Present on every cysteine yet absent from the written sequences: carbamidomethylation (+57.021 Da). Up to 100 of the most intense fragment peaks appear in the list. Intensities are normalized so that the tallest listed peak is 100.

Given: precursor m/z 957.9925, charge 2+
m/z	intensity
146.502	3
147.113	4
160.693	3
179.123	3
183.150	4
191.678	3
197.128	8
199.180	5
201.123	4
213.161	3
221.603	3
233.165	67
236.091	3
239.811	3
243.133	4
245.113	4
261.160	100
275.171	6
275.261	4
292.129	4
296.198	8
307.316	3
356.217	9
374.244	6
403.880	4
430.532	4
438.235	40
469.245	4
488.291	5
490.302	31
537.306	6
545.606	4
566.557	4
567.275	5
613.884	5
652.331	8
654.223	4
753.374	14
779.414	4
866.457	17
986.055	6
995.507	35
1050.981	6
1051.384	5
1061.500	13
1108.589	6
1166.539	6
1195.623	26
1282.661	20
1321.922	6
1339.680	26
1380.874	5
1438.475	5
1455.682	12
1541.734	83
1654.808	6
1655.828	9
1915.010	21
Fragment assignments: y1 (147.113), y2 (275.171), y3 (438.235), y4 (537.306), y5 (652.331), y6 (753.374), y7 (866.457), y8 (995.507), y9 (1108.589), y10 (1195.623), y11 (1282.661), y12 (1339.680), y14 (1541.734), y15 (1654.808), b2 (261.160), b3 (374.244), a2 (233.165), internal LS (201.123), internal LE (243.133), internal YQ (292.129), internal LEL (356.217)
Best hit: LFLSDGSSLELTDVYQK, 99%
Formula: C86H135N19O30 | Monoisotopic mass: 1913.9622 Da | Mass error: +4.3 ppm | Intensity explained: 68% | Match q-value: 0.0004 | Source protein: Inhibitor of Bruton tyrosine kinase (Ibtk, Q6ZPR6) | Protein's organism: Mus musculus | Observed mass: 1913.970 Da | Order taken from the database: L1-F2, S4-D5

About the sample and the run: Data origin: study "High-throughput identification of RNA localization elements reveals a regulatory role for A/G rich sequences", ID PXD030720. Taxon: Mus musculus. The study identifies RNA sequence elements in mouse 3′ UTRs that direct transcripts to neurites, using a massively parallel reporter assay in neuronal cell lines. Proteins binding the identified localization elements were found by pull-down with desthiobiotinylated RNA probes from lysates of differentiated CAD or N2a cells, followed by LC-MS/MS. Experimental condition: material: RNA pull-down eluate from differentiated neuronal cell lysate; extract: desthiobiotinylated RNA affinity purification. Proteins were digested with trypsin. The measurements were made on Q Exactive HF. Fragment peaks have been charge-reduced to 1+ wherever their charge could be determined.